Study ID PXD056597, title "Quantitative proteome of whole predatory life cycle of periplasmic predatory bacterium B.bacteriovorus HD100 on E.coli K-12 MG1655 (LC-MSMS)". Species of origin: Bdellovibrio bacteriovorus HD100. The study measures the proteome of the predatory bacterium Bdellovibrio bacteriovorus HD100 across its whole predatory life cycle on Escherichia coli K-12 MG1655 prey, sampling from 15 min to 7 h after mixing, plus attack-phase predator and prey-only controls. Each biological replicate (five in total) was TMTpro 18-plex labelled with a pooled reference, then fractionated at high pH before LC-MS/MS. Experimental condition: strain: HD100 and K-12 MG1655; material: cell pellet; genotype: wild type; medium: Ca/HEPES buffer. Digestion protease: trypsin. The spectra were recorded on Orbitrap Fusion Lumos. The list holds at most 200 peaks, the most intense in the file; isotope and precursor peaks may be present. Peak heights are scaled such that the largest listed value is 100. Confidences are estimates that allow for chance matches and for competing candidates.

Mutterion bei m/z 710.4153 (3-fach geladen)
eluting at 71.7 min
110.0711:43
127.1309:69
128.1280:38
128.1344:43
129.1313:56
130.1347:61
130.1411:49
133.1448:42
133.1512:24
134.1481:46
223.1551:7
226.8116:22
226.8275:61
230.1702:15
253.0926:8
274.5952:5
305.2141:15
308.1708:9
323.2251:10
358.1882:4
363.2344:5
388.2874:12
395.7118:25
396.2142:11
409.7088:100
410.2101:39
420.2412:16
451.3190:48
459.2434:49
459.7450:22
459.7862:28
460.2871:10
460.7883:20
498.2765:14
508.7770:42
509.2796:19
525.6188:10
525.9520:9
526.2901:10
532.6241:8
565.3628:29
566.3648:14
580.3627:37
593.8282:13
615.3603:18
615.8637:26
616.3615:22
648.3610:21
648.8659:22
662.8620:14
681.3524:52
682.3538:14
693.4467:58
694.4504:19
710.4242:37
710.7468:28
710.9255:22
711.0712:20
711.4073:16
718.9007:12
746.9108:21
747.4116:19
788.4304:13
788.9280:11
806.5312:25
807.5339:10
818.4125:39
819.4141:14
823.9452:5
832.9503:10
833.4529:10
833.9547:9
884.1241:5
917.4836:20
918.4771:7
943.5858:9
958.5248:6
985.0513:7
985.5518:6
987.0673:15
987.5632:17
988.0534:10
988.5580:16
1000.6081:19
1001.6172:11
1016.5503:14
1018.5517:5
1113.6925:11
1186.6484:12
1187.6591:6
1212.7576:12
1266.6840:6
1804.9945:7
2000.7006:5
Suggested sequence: [TMTpro]-DFNHVVIGHILEK[TMTpro] - high, 99%
Mods: a TMTpro tag on the N-terminus and a TMTpro tag on K13; Formula: C86[13C]14H159N21[15N]4O25; Theoretical neutral mass: 2128.2290 Da; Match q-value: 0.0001; From protein: Phenylalanine--tRNA ligase beta subunit (pheT, Q6MMJ1); Location: 44-56; Taxon: Bdellovibrio bacteriovorus; Neutral mass: 2128.224 Da
Fragment assignments: b4²⁺ 409.7088, reporter 127.1309, reporter 130.1347, y3 693.4467, reporter 129.1313, b3 681.3524, b5²⁺ 459.2434, reporter 130.1411, y1 451.3190, reporter 134.1481, reporter 128.1344, imm(H) 110.0711, b6²⁺ 508.7770, reporter 133.1448, b4²⁺ M+1 410.2101, b4 818.4125, reporter 128.1280, y2 580.3627, y4 806.5312, reporter 133.1512, b5²⁺ M+1 459.7450, b5 917.4836, y3 M+1 694.4504, b6²⁺ M+1 509.2796, y6 1000.6081, a6 988.5580, b1 420.2412, whole tag 305.2141, b3 M+1 682.3538, b4 M+1 819.4141, b6 1016.5503, b8²⁺ 593.8282, b10²⁺ 718.9007, y8 1212.7576, b8 1186.6484, y6 M+1 1001.6172, y7 1113.6925, y4 M+1 807.5339, y5 943.5858, internal-IGH 308.1708, b8 M+1 1187.6591